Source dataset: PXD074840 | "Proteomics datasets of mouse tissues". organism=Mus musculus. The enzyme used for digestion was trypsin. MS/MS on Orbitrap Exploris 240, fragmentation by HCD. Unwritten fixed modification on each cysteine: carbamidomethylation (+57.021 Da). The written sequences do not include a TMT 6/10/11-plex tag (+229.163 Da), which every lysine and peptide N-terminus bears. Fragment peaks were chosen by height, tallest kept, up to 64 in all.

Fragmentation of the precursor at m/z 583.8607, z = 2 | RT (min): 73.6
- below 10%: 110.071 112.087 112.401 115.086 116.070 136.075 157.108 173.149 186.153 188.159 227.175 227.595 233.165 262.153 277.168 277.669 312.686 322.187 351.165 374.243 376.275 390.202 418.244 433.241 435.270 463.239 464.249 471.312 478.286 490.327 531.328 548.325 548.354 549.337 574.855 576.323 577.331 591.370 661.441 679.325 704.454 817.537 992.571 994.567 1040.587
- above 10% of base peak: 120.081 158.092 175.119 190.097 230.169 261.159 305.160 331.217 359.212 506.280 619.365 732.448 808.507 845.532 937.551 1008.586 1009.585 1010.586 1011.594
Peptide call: EFLLIFR, probability 99%
Precursor error: +0.5 ppm
Intensity explained: 65%
Cleavages seen: 6 of 6
From protein: EF-hand domain-containing protein D2 (Efhd2, Q9D8Y0)
Precursor neutral mass: 1165.707 Da
Order taken from the database: none
Identified fragments:
112.087,R-NH3 immonium
120.081,F immonium
157.108,y1-H2O+
158.092,y1-NH3+
175.119,y1+
227.175,LL internal
230.169,cleaved tag
233.165,FL-CO internal
261.159,FL internal
305.160,y2-NH3+
322.187,y2+
359.212,b1+
374.243,FLL internal
418.244,y3-NH3+
435.270,y3+
478.286,a2+
506.280,b2+
531.328,y4-NH3+
548.354,y4+
574.855,parent-H2O++
591.370,a3+
619.365,b3+
661.441,y5+
704.454,a4+
732.448,b4+
808.507,y6+
817.537,a5+
845.532,b5+